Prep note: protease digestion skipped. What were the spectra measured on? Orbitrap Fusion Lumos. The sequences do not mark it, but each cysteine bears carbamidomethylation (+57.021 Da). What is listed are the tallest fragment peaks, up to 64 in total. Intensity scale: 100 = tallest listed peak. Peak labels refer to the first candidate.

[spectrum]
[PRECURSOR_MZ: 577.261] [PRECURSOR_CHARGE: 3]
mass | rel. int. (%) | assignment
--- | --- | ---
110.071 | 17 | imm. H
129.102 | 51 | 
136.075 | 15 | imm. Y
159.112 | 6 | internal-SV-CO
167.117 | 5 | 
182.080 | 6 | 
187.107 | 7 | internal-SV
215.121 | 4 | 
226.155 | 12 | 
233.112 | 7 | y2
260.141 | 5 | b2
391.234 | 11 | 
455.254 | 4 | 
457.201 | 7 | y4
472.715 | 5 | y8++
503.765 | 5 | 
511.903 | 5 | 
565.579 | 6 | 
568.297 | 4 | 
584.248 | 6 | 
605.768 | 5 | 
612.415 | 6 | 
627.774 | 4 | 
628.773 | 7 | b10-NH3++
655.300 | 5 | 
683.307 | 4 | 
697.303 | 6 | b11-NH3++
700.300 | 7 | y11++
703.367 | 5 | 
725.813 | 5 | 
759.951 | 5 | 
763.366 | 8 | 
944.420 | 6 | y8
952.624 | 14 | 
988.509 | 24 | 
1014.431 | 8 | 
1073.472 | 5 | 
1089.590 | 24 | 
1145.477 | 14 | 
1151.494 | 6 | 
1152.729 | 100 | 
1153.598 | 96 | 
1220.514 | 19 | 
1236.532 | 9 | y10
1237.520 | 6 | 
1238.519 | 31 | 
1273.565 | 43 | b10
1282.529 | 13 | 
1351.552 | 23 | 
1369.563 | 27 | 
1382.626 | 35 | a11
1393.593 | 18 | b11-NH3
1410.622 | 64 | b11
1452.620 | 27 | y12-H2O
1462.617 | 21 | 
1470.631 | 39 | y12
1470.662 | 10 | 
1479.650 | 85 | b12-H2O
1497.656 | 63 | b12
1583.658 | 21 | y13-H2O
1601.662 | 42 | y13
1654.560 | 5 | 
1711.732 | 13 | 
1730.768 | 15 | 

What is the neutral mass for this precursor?
Taking the proton mass 1.00728 off the m/z and then multiplying by 3 gives 1728.761 Da.

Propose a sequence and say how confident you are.
KMAYYEMRAEHSVD (very strong)

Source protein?
N-acylneuraminate cytidylyltransferase (CMAS, Q8NFW8, Homo sapiens), residues 234 to 247.

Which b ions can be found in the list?
b2, b10, b11 and b12.

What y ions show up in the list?
y2, y4, y8, y10, y11, y12 and y13.

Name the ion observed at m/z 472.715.
m/z 472.715 is y8++: the last 8 residues (MRAEHSVD), charge 2+.